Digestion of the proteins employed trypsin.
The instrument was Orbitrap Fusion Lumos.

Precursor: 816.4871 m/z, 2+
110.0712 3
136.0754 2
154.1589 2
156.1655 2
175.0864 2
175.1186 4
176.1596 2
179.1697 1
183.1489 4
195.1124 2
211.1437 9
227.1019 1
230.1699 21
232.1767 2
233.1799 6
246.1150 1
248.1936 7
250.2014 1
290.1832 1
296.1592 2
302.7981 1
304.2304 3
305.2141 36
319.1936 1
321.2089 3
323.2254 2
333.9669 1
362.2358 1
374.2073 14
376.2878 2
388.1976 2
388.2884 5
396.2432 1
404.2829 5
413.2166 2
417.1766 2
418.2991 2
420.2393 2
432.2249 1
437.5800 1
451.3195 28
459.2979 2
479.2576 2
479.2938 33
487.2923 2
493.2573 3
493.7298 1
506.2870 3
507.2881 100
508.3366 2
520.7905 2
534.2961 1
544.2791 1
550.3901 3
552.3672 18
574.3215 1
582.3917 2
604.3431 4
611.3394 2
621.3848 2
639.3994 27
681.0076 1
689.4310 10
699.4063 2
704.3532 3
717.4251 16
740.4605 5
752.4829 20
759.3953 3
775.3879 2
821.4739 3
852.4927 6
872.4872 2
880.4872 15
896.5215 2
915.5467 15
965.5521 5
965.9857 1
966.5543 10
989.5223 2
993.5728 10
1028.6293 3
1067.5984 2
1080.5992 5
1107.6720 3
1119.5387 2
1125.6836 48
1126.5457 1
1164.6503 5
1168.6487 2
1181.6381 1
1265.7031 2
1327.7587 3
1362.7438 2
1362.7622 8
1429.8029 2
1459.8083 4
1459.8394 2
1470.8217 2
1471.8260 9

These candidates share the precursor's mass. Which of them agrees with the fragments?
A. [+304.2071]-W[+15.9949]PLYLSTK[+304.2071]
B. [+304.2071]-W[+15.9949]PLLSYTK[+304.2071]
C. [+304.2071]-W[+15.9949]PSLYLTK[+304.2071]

Answer A: [+304.2071]-W[+15.9949]PLYLSTK[+304.2071]. Number of matched b and y ions: 13 for A, 10 for B and 8 for C.

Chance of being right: 90%
Fragment assignments: 507.2881 -> b1+ | 1125.6836 -> y7+ | 305.2141 -> intact tag | 479.2938 -> a1+ | 451.3195 -> y1+ | 639.3994 -> y3+ | 752.4829 -> y4+ | 552.3672 -> y2+ | 717.4251 -> b3+ | 880.4872 -> b4+ | 915.5467 -> y5+ | 374.2073 -> PLY internal | 689.4310 -> a3+ | 993.5728 -> b5+ | 211.1437 -> PL internal | 852.4927 -> a4+ | 1080.5992 -> b6+ | 183.1489 -> PL-CO internal | 604.3431 -> b2+ | 1028.6293 -> y6+ | 1107.6720 -> y7-H2O+ | 621.3848 -> y3-H2O+ | 487.2923 -> PLYL internal | 136.0754 -> Imm-Y | 574.3215 -> PLYLS internal